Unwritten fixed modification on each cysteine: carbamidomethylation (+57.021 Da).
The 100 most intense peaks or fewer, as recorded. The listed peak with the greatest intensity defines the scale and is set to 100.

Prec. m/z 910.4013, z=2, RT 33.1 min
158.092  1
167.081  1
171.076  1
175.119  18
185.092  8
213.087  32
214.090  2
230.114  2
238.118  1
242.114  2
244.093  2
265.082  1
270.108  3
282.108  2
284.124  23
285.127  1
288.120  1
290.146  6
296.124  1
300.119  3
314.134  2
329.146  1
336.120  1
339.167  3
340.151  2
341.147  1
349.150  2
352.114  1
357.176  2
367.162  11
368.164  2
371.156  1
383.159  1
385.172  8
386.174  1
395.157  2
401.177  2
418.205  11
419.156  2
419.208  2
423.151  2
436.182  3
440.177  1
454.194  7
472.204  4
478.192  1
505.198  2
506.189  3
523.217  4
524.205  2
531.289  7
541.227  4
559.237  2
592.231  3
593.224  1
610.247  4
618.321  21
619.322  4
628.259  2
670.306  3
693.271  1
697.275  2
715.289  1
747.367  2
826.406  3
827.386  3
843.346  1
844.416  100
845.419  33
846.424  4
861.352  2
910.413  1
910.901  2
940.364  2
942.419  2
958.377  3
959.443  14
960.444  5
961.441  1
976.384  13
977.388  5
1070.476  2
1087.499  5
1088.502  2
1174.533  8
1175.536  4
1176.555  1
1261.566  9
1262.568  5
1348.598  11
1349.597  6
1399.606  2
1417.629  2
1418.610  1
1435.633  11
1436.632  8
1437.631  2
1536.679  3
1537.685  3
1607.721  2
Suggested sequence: PN[Deamidated]ATSSSSQDPESLQDR - very strong, 99%
Error: +0.7 ppm
Matched intensity: 87%
Protein's organism: Homo sapiens
Assigned peaks: 844.416 -> y(7), 845.419 -> y(7)+i, 213.087 -> b(2), 284.124 -> b(3), 618.321 -> y(5), 175.119 -> y(1), 959.443 -> y(8), 976.384 -> b(10), 367.162 -> b(4)-H2O, 1348.598 -> y(12), 418.205 -> y(3), 1435.633 -> y(13), 1261.566 -> y(11), 1174.533 -> y(10), 185.092 -> a(2), 1436.632 -> y(13)+i, 385.172 -> b(4), 454.194 -> b(5)-H2O, 531.289 -> y(4), 1349.597 -> y(12)+i, 290.146 -> y(2), 1087.499 -> y(9), 977.388 -> b(10)+i, 1262.568 -> y(11)+i, 960.444 -> y(8)+i, 846.424 -> y(7)+2i, 619.322 -> y(5)+i, 541.227 -> b(6)-H2O, 472.204 -> b(5), 1175.536 -> y(10)+i, 1536.679 -> y(14), 827.386 -> y(7)-NH3, 958.377 -> b(10)-H2O, 670.306 -> internal PESLQD, 826.406 -> y(7)-H2O, 270.108 -> internal N[Deamidated]AT-H2O, 1537.685 -> y(14)+i, 1070.476 -> y(9)-NH3, 628.259 -> b(7)-H2O, 1437.631 -> y(13)+2i, 747.367 -> y(6), 357.176 -> a(4), 244.093 -> internal QD, 214.090 -> b(2)+i, 861.352 -> b(9), 314.134 -> internal PES, 1417.629 -> y(13)-H2O, 1088.502 -> y(9)+i, 942.419 -> y(8)-NH3, 559.237 -> b(6), 401.177 -> y(3)-NH3, 368.164 -> b(4)-H2O+i, 1607.721 -> y(15), 419.208 -> y(3)+i, 285.127 -> b(3)+i, 341.147 -> internal QDP, 1418.610 -> y(13)-NH3, 843.346 -> b(9)-H2O, 715.289 -> b(8)-H2O, 158.092 -> y(1)-NH3, 288.120 -> internal N[Deamidated]AT, 296.124 -> internal PES-H2O, 386.174 -> b(4)+i, 961.441 -> y(8)+2i

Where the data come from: The sample was sourced from Homo sapiens. Method used for fragmentation: HCD.